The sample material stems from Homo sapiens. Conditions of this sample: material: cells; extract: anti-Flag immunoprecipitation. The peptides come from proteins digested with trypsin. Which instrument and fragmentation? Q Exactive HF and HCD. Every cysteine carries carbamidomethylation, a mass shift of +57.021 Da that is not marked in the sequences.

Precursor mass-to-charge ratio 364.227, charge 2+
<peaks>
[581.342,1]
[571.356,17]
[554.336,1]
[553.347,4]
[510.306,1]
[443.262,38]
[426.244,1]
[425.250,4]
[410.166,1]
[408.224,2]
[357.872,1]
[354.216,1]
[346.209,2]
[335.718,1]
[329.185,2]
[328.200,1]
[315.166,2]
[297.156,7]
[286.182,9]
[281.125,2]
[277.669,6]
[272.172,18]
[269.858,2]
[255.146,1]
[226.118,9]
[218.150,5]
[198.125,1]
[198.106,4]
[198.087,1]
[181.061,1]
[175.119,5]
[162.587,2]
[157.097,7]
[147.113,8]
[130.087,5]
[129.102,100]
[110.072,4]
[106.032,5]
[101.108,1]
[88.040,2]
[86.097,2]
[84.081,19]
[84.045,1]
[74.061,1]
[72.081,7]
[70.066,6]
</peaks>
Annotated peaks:
- y(1)+, 147.113
- y(2)+, 218.150
- y(3)+, 346.209
- y(4)+, 443.262
- y(5)+, 571.356
- y(5)++, 286.182
- y(6)++, 335.718
- b(2)+, 157.097
- b(5)+, 510.306
- b(6)+, 581.342
- y(1)-NH3+, 130.087
- y(3)-H2O+, 328.200
- y(3)-NH3+, 329.185
- y(4)-H2O+, 425.250
- y(5)-NH3+, 554.336
- y(5)-NH3++, 277.669
- a(2)+, 129.102
- a(6)+, 553.347
- int. PQ-CO, 198.125
- int. PQ, 226.118
- int. PQA, 297.156
- int. KPQ, 354.216
- imm P, 70.066
- imm V, 72.081
- imm Q-NH3, 84.045
- imm K-NH3, 84.081
- imm K, 101.108
Candidates:
#1 GVKPQAK | 99%
Modifications: none
Elemental formula: C32H58N10O9
Bond coverage: 6 of 6
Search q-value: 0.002
From protein: Nucleolar and coiled-body phosphoprotein 1 (NOLC1, Q14978)
Residues: 149-155
Protein's organism: Homo sapiens
Neutral mass: 726.439 Da
Order taken from the database: none